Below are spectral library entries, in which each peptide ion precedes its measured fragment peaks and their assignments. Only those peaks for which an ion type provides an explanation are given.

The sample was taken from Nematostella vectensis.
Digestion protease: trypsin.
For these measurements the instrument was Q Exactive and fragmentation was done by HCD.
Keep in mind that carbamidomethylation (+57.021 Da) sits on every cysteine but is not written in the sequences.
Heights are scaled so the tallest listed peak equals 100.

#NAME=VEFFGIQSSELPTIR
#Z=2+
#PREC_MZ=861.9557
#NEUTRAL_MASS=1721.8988
         ProductMz Relative intensity                ion
========================================================
          1347.727                 25                y12
          1200.657                 73                y11
          1143.639                 16                y10
          1030.552                100                 y9
          1013.530                 18             y9-NH3
          1012.550                 12             y9-H2O
           902.494                 64                 y8
           815.463                 33                 y7
           728.433                 13                 y6
           599.387                 24                 y5
           486.304                 81                 y4
           481.210                  8      EFFG internal
           376.187                 33                 b3
           352.165                 18       FFG internal
           295.144                 11        FF internal
           267.150                 18     FF-CO internal
           229.118                 78                 b2
           217.082                 12        SE internal
           201.123                 23                 a2
           175.119                 22                 y1
           171.113                  9        GI internal
           120.081                 70             imm. F
//
ID confidence: 99%

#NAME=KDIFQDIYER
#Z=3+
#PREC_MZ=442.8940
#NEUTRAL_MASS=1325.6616
         ProductMz Relative intensity                ion
========================================================
           747.365                 27                 b6
           730.342                  7             b6-NH3
           695.335                 20                 y5
           580.310                 15                 y4
           504.283                 17                 b4
           467.225                 77                 y3
           437.215                  6  precursor-NH3(3+)
           357.213                 18                 b3
           304.161                 16                 y2
           293.113                  5        YE internal
           265.118                  5     YE-CO internal
           244.129                 11                 b2
           226.119                  5             b2-H2O
           175.119                 51                 y1
           158.092                  5             y1-NH3
           136.076                 36             imm. Y
           120.081                100             imm. F
           101.071                 12             imm. Q
//
ID confidence: 99%